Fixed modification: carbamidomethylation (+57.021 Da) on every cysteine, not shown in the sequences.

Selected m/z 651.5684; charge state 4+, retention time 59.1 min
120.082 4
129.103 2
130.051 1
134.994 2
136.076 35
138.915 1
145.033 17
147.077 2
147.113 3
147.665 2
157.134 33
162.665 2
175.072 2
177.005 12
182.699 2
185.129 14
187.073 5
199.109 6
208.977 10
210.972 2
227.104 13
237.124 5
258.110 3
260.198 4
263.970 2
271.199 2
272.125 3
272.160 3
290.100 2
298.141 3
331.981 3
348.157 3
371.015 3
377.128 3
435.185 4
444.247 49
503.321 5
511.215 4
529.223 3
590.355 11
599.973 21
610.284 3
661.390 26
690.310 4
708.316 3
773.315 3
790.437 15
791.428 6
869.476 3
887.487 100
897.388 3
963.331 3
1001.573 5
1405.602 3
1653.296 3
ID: ALSSDSFGEEQSTTYLPEASGSVLK
Estimated probability: 0.90
Molecular formula: C112H175N27O44 | Theoretical neutral mass: 2602.2286 Da | Precursor error: +6.1 ppm | Explained intensity: 72% | Backbone bonds with an ion: 10 of 24 | Protein: Cell division cycle protein 20 homolog B (CDC20B, Q86Y33) | Position in protein: 84-108 | Measured neutral mass: 2602.244 Da
Peak annotations:
y1	147.113
y2	260.198
y5	503.321
y6	590.355
y7	661.390
y8	790.437
y9	887.487
y9^2	444.247
b2	185.129
b3	272.160
b7	708.316
y1-H2O	129.103
y9-H2O	869.476
b7-H2O	690.310
a2	157.134
int. SS-CO	147.077
int. SS	175.072
int. GE	187.073
int. PE-CO	199.109
int. PE	227.104
int. EQ	258.110
int. SSD	290.100
int. PEA	298.141
immonium F	120.082
immonium Y	136.076

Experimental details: Material from Homo sapiens was analysed. Digestion protease: trypsin. The fragments were produced by HCD.